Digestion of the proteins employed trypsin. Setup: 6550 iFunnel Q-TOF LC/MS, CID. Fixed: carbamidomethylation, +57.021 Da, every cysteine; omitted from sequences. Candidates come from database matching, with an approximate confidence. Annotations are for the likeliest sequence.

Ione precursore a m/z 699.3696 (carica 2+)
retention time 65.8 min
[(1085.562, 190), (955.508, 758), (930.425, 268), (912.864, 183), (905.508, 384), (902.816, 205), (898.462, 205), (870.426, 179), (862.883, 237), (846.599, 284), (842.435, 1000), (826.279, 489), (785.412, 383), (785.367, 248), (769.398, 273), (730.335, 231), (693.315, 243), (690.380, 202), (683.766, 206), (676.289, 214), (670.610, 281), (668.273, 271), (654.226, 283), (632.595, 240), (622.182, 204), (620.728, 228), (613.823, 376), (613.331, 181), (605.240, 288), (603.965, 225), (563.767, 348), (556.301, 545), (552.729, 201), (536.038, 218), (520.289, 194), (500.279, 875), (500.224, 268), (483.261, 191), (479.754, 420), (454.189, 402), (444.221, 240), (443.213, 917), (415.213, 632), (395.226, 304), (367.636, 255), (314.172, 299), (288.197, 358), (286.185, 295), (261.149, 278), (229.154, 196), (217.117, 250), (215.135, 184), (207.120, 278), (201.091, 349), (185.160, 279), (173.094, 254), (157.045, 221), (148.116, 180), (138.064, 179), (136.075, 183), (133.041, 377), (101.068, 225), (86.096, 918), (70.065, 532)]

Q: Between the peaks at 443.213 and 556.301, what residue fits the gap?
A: The peaks are 113.088 apart, matching leucine or isoleucine (L/I) with residue mass 113.084.

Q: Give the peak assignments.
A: 500.279 [y4]; 785.412 [y7]; 842.435 [y8]; 955.508 [y9]; 201.091 [b2]; 314.172 [b3]; 443.213 [b4]; 556.301 [b5]; 613.331 [b6]; 785.367 [b8]; 898.462 [b9]; 483.261 [y4-NH3]; 173.094 [a2]; 70.065 [immonium P]; 86.096 [immonium L/I]

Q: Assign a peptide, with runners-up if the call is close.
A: AEIEIGDGLPDIR (firm)

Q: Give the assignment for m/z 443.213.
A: The identity of the m/z 443.213 peak is b4: the first 4 residues (AEIE), charge 1+.

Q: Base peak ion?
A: mz=842.435; ion=y8; description=the last 8 residues (GDGLPDIR), charge 1+

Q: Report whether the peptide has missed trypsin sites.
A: No missed sites.